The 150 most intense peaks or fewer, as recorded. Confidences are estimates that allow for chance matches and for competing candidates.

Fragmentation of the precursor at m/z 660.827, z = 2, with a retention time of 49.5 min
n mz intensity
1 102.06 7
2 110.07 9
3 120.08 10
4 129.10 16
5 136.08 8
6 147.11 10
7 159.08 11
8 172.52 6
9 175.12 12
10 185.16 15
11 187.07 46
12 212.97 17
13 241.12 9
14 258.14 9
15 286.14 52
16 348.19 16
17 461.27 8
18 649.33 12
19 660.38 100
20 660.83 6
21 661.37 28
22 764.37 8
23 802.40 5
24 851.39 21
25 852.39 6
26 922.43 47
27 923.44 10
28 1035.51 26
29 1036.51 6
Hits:
#1 DAVIASN[+0.9840]GMLSNK | 98%
Theoretical neutral mass: 1319.6391 Da
Backbone bonds with an ion: 9 of 12
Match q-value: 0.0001
From protein: Alpha-aminoadipic semialdehyde synthase, mitochondrial (AASS, A8E657)
Protein positions: 446-458
Organism: Bos taurus
Precursor neutral mass: 1319.639 Da
Matched peaks: y(1)-H2O = 129.10, y(1) = 147.11, a(2) = 159.08, b(2) = 187.07, a(3) = 258.14, b(3) = 286.14, y(3) = 348.19, y(4) = 461.27, y(6) = 649.33, y(7) = 764.37, y(8) = 851.39, y(8) isotope = 852.39, y(9) = 922.43, y(10) = 1035.51

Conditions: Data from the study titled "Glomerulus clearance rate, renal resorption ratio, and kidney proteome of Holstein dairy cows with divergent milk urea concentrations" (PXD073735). The sample under study is from Bos taurus. Conditions of this sample: strain: German Holstein; material: kidney cortex and medulla; medium: total mixed ration, 15% crude protein. The digesting enzyme was trypsin. Instrument for these spectra: Q Exactive HF.